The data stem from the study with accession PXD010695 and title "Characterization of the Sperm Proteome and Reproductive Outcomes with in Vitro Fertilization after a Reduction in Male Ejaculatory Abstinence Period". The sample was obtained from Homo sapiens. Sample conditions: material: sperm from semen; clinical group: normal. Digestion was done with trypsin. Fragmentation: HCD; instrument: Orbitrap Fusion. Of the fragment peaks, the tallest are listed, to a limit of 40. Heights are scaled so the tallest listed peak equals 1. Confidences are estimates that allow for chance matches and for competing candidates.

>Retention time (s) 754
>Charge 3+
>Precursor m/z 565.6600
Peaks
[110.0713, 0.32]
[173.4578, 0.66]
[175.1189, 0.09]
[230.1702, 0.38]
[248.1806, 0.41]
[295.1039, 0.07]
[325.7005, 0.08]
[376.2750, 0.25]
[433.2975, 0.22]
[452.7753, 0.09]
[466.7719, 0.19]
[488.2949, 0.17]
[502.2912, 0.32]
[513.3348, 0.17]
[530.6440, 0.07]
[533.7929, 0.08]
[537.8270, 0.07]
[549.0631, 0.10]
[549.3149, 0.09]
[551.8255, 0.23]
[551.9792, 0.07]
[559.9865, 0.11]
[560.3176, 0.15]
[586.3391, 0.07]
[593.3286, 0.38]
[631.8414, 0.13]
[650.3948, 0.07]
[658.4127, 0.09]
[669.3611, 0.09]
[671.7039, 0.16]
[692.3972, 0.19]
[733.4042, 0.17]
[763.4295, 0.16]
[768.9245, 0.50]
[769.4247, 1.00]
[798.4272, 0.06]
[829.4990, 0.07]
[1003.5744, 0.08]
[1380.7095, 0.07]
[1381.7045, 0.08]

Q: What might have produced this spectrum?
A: [+229.1629]-K[+229.1629]C[+57.0215]GQAVC[+57.0215]GK[+229.1629]
Reliability: confident

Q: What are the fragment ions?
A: 230.1702 is cleaved tag, 376.2750 is y1, 433.2975 is y2, 466.7719 is b4^2, 502.2912 is b5^2, 551.8255 is b6^2, 559.9865 is precursor-NH3^3, 560.3176 is precursor-NH3^3 M+1, 593.3286 is y3, 631.8414 is b7^2, 692.3972 is y4, 763.4295 is y5, 1003.5744 is b5

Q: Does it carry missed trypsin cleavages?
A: Total missed: 1 (after K1).

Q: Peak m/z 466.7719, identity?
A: At m/z 466.7719 the ion is b4^2, which denotes the first 4 residues (KCGQ), charge 2+.

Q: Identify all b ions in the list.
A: b4, b5, b6 and b7.

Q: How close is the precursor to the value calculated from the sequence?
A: The calculated m/z equals 565.6598; accordingly, the error equals +0.3 ppm.